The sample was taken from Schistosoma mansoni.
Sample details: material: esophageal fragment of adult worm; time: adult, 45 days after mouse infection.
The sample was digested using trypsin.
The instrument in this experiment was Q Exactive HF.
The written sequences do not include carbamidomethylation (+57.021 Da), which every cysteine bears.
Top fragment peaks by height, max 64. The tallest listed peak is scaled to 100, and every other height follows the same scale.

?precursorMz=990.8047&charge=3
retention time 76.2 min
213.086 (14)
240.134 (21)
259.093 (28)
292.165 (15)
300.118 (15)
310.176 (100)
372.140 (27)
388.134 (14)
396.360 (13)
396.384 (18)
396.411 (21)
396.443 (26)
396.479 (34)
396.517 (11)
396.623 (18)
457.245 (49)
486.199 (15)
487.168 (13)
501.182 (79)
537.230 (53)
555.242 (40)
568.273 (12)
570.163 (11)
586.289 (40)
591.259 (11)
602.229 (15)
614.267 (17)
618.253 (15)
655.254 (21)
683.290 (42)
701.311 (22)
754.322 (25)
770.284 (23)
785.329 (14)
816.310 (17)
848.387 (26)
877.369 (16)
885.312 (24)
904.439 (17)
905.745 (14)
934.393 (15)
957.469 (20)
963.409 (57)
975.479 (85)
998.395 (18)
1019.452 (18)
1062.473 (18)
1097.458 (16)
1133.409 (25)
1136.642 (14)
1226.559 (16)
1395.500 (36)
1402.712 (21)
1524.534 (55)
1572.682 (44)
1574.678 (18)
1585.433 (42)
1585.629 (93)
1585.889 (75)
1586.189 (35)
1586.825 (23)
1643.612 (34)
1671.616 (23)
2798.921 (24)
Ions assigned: [(904.44, "b8"), (957.47, "b9-H2O"), (975.48, "b9"), (1572.68, "y15")]
Candidate sequences:
  LFEATQVDAPAAAIPDSGPTPMEQDQSAL	60%